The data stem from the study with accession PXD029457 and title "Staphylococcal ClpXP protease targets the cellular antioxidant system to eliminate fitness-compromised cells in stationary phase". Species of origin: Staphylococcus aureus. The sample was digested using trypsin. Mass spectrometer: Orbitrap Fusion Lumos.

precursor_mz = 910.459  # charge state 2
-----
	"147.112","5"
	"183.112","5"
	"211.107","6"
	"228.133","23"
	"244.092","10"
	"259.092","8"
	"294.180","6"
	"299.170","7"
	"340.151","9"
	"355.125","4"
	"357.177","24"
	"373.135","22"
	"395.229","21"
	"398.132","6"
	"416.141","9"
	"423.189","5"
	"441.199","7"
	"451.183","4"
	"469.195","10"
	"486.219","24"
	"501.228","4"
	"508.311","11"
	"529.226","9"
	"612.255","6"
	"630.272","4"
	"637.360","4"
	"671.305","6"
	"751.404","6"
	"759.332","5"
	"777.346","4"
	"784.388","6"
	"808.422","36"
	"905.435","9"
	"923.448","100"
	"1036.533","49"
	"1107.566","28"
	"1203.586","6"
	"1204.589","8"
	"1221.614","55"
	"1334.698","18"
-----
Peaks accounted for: 147.11 [y1]; 211.11 [b2-NH3]; 228.13 [b2]; 244.09 [NE internal]; 259.09 [EE internal]; 294.18 [y2]; 299.17 [AIN internal]; 340.15 [b3-NH3]; 355.13 [NEE-H2O internal]; 357.18 [b3]; 373.14 [NEE internal]; 395.23 [y3]; 469.20 [b4-NH3]; 486.22 [b4]; 508.31 [y4]; 637.36 [y5]; 751.40 [y6]; 808.42 [y7]; 905.44 [y8-NH3]; 1203.59 [y11-H2O]; 1204.59 [y11-NH3]; 1221.61 [y11]; 1334.70 [y12]
Top candidate: LNEEIDAINGNEITFK - 99%
PTMs: none | Intensity explained: 56% | Bonds covered: 11 of 15 | Taxon: Staphylococcus aureus